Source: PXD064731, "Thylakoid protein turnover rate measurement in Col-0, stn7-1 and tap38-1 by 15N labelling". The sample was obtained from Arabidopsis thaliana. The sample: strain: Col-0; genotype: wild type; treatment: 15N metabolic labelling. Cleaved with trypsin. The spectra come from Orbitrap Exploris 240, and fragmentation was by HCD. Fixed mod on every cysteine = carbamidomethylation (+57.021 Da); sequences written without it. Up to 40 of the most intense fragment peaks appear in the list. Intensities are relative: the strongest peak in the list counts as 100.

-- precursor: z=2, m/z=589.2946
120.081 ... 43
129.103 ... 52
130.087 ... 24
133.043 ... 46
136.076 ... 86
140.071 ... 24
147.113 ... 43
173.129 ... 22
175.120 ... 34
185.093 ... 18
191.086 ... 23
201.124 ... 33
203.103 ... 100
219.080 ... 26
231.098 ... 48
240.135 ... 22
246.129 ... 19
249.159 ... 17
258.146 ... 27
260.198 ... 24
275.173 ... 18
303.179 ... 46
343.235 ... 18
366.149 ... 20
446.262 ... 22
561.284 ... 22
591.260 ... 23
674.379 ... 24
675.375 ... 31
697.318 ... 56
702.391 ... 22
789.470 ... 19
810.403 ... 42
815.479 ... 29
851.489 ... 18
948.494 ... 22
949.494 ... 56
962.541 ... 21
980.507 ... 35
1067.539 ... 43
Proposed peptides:
1. TECLIDGELK (confidence 0.99)
Chemical formula: C49H84N12O19S; Theoretical neutral mass: 1176.5696 Da; Intensity explained: 31%; Bond coverage: 6 of 9; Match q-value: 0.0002; Precursor neutral mass: 1176.575 Da
Peak annotations: 147.11 is y1 +K | 260.20 is y2 +L | 446.26 is y4 +GE | 561.28 is y5 +D | 674.38 is y6 +I | 231.10 is b2 +TE | 129.10 is y1-H2O | 130.09 is y1-NH3 | 203.10 is a2 | 133.04 is imm. C(cam)